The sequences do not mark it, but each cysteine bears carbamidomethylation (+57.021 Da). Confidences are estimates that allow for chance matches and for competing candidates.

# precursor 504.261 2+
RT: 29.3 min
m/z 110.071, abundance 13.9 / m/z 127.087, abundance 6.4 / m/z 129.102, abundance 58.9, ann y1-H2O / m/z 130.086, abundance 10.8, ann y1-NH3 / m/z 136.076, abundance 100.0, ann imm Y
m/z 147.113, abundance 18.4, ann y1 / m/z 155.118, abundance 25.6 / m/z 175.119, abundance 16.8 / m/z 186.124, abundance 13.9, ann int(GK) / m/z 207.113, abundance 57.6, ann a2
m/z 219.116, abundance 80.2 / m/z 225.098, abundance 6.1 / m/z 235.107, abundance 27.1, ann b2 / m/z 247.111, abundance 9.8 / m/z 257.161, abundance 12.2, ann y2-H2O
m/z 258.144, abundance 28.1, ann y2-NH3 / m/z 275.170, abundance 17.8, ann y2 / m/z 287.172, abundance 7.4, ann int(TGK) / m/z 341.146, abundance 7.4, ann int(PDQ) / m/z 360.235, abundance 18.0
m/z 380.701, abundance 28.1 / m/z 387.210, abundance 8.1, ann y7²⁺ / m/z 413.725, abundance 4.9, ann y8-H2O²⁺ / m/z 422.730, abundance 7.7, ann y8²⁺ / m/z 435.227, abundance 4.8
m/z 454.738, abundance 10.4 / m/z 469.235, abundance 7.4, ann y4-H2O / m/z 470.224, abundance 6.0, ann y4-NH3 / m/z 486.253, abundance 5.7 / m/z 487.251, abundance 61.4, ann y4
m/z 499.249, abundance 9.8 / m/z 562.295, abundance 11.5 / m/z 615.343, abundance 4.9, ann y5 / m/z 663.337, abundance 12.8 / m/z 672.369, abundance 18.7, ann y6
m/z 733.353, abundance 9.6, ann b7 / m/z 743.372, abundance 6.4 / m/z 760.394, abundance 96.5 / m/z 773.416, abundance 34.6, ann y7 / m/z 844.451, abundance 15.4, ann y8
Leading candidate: YATGKPDQK
Posterior probability: 99%
Modified residues: none; Elemental formula: C44H70N12O15; Cleavages seen: 7 of 8; Protein: StAR-related lipid transfer protein 13 (Stard13, Q923Q2); Protein positions: 837-845; Protein's organism: Mus musculus; Measured neutral mass: 1006.507 Da
Probably co-isolated: M(+15.99)VPTSDKGR (2+, m/z 503.75): 175.119 [y1] | 247.111 [b2] | 360.235 [y3] | 562.295 [y5] | 663.337 [y6] | 760.394 [y7]

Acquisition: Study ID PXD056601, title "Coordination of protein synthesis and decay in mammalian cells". organism=Mus musculus. Protein cleavage by trypsin. MS2 spectra: HCD, acquired on Orbitrap Exploris 480.